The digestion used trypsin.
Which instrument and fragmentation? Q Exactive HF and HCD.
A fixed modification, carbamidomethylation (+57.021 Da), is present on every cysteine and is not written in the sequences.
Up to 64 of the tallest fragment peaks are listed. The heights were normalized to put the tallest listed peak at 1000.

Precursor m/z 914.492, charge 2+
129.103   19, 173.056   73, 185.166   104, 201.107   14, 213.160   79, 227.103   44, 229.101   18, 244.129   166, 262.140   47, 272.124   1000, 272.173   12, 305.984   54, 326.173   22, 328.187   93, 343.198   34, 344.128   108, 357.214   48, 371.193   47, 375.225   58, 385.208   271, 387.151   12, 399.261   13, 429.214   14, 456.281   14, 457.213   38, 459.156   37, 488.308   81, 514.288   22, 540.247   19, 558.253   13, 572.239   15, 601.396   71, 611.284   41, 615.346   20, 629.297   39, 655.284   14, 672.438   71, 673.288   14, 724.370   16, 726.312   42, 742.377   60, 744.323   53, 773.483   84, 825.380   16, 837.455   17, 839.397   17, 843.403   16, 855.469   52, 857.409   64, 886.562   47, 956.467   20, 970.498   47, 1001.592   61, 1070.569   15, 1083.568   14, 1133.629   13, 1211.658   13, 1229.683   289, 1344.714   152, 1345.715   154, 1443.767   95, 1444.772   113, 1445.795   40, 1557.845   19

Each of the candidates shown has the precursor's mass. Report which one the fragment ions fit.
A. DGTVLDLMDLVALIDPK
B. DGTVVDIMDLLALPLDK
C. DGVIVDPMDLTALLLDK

DGVIVDPMDLTALLLDK, choice C. Matched b and y ion counts: 1 for A, 3 for B and 15 for C.

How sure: firm, 99%
Labelled peaks: 129.103 is y(1)-H2O | 173.056 is b(2) | 185.166 is int(VI-CO) | 201.107 is int(PM-CO) | 213.160 is int(VI) | 229.101 is int(PM) | 244.129 is a(3) | 262.140 is y(2) | 272.124 is b(3) | 328.187 is int(IVD) | 344.128 is int(DPM) | 357.214 is y(3)-H2O | 375.225 is y(3) | 385.208 is b(4) | 399.261 is int(LTAL) | 457.213 is int(PMDL) | 459.156 is int(DPMD) | 488.308 is y(4) | 601.396 is y(5) | 615.346 is y(11)++ | 629.297 is int(PMDLTA) | 672.438 is y(6) | 773.483 is y(7) | 886.562 is y(8) | 1001.592 is y(9) | 1229.683 is y(11) | 1344.714 is y(12) | 1345.715 is y(12) isotope | 1443.767 is y(13) | 1444.772 is y(13) isotope